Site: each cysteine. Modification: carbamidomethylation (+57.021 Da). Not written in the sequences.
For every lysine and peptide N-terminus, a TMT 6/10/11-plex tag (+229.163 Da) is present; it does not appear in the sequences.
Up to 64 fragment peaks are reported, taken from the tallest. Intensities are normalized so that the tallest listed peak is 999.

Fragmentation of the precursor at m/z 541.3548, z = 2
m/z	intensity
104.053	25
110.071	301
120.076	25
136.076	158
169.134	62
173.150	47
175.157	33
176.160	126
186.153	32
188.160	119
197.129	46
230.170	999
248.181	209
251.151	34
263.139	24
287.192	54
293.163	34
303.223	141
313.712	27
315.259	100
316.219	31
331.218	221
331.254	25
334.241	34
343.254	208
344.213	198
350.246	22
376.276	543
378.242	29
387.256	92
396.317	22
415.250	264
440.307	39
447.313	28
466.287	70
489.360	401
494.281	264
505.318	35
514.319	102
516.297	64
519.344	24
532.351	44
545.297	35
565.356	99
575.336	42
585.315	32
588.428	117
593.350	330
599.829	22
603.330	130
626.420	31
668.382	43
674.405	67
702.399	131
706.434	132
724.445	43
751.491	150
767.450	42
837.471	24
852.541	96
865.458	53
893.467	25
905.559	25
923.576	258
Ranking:
#1 IPIPTRR, probability 80%
Measured neutral mass: 1080.695 Da
Interpreted peaks:
331.218	y2 +RR
343.254	b1 +I
440.307	b2 +P
751.491	b5 +IPT
315.259	a1
532.351	prec-H2O++
230.170	intact tag

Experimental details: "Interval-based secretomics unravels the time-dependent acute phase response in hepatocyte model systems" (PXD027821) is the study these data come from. The sample analysed here came from Homo sapiens. Protease for the digest: trypsin. Run on Q Exactive.